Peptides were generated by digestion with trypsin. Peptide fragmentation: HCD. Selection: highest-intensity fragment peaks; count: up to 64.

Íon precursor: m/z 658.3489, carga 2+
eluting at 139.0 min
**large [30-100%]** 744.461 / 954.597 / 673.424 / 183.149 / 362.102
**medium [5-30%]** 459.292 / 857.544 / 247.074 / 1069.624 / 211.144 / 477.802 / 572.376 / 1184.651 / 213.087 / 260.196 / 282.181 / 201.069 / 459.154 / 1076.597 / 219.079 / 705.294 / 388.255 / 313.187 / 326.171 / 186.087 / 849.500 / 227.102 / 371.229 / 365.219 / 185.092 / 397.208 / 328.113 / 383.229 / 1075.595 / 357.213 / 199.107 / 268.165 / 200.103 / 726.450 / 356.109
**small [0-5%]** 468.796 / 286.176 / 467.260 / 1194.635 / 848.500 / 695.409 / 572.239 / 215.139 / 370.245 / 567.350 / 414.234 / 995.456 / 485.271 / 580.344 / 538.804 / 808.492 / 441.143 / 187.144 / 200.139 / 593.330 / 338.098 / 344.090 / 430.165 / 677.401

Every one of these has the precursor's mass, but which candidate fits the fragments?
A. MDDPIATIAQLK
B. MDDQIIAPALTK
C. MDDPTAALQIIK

The answer is MDDPIATIAQLK, option A. Matched b and y ions: 15 for A, 6 for B and 9 for C.

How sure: almost certain, 99%
Peak assignments: int(PI-CO) 183.149, int(DP-CO) 185.092, int(TI-CO) 187.144, int(AQ) 200.103, int(PI) 211.144, int(DP) 213.087, int(TI) 215.139, a2 219.079, b2 247.074, y2 260.196, int(IAT-H2O) 268.165, int(PIA) 282.181, int(IAT) 286.176, int(IAQ) 313.187, int(DPI) 326.171, int(DDP) 328.113, b3-H2O 344.090, int(ATIA) 357.213, b3 362.102, y3-H2O 370.245, y3-NH3 371.229, int(PIAT) 383.229, y3 388.255, int(DPIA) 397.208, int(TIAQ) 414.234, b4-H2O 441.143, b4 459.154, y4 459.292, y9-H2O++ 468.796, y9++ 477.802, int(PIATIA) 567.350, b5 572.239, y5 572.376, y6 673.424, y7-H2O 726.450, y7 744.461, y8 857.544, y9 954.597, y10 1069.624, y11 1184.651